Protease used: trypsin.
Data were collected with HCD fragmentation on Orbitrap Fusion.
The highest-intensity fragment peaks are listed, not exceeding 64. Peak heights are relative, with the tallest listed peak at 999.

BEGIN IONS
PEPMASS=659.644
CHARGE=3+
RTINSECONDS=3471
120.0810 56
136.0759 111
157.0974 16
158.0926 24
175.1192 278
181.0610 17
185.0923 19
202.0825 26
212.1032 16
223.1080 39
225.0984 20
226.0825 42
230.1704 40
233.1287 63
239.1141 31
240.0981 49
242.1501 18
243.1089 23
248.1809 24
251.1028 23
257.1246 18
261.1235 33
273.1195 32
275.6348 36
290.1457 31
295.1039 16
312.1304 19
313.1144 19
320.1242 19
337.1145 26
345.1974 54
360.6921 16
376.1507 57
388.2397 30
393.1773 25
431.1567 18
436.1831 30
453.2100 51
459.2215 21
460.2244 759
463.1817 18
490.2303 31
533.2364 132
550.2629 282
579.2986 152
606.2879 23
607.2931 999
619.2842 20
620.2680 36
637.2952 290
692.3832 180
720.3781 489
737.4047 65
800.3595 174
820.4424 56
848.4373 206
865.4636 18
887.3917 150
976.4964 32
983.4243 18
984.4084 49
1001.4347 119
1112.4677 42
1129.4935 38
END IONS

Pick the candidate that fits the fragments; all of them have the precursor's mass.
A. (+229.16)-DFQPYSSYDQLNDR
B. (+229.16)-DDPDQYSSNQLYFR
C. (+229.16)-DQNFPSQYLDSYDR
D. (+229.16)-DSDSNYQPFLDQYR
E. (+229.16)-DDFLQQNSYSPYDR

Option E, (+229.16)-DDFLQQNSYSPYDR. Matched ions (b and y): 3 for A, 4 for B, 4 for C, 2 for D and 16 for E.

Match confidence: very strong, 99%
Fragment annotation: 175.12: y1+ +R, 290.15: y2+ +D, 453.21: y3+ +Y, 550.26: y4+ +P, 275.63: y4++, 637.30: y5+ +S, 800.36: y6+ +Y, 887.39: y7+ +S, 1001.43: y8+ +N, 1129.49: y9+ +Q, 345.20: b1+ +(+229.16)-D, 460.22: b2+ +D, 607.29: b3+ +F, 720.38: b4+ +L, 848.44: b5+ +Q, 976.50: b6+ +Q, 158.09: y1-NH3+, 273.12: y2-NH3+, 436.18: y3-NH3+, 533.24: y4-NH3+, 619.28: y5-H2O+, 620.27: y5-NH3+, 983.42: y8-H2O+, 984.41: y8-NH3+, 1112.47: y9-NH3+, 579.30: a3+, 692.38: a4+, 820.44: a5+, 157.10: internal-SP-CO, 185.09: internal-SP, 202.08: internal-NS, 223.11: internal-SY-CO, 233.13: internal-PY-CO, 242.15: internal-LQ, 243.11: internal-QN, 251.10: internal-SY, 257.12: internal-QQ, 261.12: internal-PY, 376.15: internal-PYD, 463.18: internal-SPYD, 120.08: immonium F, 136.08: immonium Y, 230.17: intact tag